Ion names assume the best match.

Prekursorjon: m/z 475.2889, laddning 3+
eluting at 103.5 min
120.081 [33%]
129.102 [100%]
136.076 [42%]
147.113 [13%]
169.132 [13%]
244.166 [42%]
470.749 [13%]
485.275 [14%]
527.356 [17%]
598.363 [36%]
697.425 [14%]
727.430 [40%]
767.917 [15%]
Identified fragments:
y1-H2O 129.102
y7 727.430
b6 598.363
y5 527.356
b7 697.425
b5 485.275
y1 147.113
Possible identities:
1. KGLDAIVAEGPLIK (0.90)
Chemical formula: C65H114N16O19
Mass error: +0.2 ppm
Bond coverage: 5 of 13
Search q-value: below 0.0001
Measured neutral mass: 1422.845 Da
Stretches of unproven order: K1-A5, A8-E9, G10-I13

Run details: Organism: Caenorhabditis elegans. Conditions of this sample: material: whole animals, neuronal proteins labelled by TurboID; genotype: pan-neuronal pkc-1(A160E) gain of function; pan-neuronal TurboID; time: young adult; extract: streptavidin-enriched proteins, total peptides. Proteolysis: trypsin. Instrument: Q Exactive HF, HCD.